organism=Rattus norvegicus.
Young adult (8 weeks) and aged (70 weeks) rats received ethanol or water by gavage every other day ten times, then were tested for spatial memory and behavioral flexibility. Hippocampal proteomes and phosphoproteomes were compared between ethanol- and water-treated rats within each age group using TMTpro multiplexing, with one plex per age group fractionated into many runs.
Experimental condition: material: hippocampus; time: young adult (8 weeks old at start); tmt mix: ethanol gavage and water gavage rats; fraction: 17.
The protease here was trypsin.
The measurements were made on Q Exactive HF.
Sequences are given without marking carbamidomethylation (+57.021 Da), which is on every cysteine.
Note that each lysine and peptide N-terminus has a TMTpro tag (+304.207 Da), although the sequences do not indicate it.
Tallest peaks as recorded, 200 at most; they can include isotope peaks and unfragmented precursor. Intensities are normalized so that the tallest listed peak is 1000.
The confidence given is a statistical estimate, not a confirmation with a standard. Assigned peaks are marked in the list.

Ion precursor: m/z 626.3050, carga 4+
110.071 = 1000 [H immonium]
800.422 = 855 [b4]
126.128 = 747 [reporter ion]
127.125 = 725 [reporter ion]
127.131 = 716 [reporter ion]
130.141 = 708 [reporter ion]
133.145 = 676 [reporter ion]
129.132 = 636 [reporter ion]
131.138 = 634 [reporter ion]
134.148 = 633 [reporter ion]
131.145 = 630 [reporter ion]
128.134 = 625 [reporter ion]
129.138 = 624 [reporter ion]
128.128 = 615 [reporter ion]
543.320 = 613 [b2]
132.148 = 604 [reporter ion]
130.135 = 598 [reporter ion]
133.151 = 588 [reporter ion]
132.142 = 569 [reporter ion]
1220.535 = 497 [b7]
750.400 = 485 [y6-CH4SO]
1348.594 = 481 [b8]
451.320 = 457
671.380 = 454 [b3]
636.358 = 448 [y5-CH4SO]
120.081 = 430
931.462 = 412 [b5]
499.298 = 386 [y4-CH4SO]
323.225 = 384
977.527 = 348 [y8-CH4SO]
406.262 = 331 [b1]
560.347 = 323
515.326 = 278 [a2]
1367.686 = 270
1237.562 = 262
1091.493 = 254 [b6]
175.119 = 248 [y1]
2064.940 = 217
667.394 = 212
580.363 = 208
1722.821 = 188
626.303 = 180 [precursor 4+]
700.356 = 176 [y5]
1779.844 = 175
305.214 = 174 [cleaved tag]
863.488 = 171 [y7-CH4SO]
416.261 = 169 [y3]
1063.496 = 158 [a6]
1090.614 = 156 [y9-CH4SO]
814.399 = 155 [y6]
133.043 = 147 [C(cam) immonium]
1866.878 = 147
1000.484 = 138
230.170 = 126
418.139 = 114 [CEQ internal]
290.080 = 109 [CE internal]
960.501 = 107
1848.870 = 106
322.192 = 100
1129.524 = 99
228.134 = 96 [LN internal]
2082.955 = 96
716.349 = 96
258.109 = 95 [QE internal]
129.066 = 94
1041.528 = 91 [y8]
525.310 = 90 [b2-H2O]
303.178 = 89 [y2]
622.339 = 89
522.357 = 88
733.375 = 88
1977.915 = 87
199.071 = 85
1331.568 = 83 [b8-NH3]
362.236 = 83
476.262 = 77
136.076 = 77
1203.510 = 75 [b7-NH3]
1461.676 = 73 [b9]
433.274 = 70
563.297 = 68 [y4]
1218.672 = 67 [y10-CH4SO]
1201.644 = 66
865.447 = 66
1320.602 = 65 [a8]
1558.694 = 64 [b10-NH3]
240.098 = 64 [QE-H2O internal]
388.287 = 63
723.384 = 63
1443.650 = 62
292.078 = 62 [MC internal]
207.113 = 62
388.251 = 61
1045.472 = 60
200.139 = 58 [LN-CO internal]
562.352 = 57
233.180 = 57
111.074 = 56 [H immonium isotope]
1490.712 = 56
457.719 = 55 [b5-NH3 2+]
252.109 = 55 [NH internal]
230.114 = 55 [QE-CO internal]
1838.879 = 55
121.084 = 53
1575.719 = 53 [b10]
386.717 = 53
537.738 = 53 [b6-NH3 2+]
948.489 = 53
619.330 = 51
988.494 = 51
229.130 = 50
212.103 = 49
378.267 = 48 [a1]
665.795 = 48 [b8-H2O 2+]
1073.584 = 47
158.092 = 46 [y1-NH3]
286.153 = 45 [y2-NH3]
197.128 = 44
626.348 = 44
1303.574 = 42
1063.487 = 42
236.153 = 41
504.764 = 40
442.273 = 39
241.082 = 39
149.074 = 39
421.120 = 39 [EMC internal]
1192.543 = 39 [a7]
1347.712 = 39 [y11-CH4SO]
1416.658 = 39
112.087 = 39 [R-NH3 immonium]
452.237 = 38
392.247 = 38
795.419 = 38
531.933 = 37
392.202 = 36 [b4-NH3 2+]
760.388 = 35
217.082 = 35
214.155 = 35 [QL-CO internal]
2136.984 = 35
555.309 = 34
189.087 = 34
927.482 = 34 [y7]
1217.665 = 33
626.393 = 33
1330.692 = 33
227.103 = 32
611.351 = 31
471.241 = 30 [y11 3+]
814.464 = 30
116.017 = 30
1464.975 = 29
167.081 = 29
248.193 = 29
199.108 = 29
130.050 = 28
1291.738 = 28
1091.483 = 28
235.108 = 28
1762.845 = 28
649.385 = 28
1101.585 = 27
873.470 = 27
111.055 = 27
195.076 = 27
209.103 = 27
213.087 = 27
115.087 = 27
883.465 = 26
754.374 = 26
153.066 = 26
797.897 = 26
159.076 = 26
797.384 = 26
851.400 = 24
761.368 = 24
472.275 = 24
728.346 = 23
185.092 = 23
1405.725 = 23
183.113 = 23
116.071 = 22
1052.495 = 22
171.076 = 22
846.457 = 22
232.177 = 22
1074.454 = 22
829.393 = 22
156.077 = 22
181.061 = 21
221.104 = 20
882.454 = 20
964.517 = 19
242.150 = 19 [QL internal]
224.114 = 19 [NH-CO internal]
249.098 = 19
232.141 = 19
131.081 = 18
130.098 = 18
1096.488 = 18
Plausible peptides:
1. THQEMCEQLNINHM[+15.9949]IQR (0.99)
PTMs: oxidation on M14; Formula: C96[13C]7H169N31[15N]2O33S3; Monoisotopic mass: 2501.1898 Da; Precursor error: +0.4 ppm; Explained intensity: 72%; Organism: Rattus norvegicus